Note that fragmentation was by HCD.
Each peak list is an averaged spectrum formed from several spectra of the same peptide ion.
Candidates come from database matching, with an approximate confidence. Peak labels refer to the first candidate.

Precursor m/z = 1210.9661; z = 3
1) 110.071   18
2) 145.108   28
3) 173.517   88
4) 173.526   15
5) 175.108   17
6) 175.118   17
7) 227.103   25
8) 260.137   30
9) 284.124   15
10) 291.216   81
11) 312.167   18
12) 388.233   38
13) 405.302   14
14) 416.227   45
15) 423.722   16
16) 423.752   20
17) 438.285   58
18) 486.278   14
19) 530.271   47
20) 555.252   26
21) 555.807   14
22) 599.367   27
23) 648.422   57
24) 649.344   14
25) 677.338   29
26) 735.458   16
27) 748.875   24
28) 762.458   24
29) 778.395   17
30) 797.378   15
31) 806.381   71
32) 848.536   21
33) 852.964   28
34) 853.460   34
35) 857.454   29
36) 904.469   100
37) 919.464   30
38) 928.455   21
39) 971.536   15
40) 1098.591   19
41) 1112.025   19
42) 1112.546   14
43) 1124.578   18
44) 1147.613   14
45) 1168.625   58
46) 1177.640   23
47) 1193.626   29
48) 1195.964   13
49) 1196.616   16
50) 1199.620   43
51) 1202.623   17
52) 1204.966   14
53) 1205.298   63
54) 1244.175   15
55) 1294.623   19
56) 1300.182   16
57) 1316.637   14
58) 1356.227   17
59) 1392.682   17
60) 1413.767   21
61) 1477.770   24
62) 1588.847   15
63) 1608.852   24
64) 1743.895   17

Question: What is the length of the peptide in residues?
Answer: A total of 27 residues.

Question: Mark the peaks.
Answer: {"y1 +K(itraq4)": 291.22, "y2 +F": 438.29, "y4 +PL": 648.42, "y5 +S": 735.46, "y6 +I": 848.54, "y13^2+": 852.96, "y19^2+": 1300.18, "y22^2+ +EII": 1477.77, "y26^3+": 1124.58, "b1 +(itraq4)-D": 260.14, "b3 +GV": 416.23, "b4 +N": 530.27, "b5 +F": 677.34, "b6 +E": 806.38, "b7 +I": 919.46, "a3": 388.23, "a5": 649.34, "a6": 778.40, "p-H2O^3+": 1204.97, "p-NH3^3+": 1205.30, "cleaved tag": 145.11, "y13^2+ iso1": 853.46}

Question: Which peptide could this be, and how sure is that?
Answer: {"(itraq4)-DGVNFEIINEYK(itraq4)TDRPLNTC(cam)DISPLFK(itraq4)": "99%"}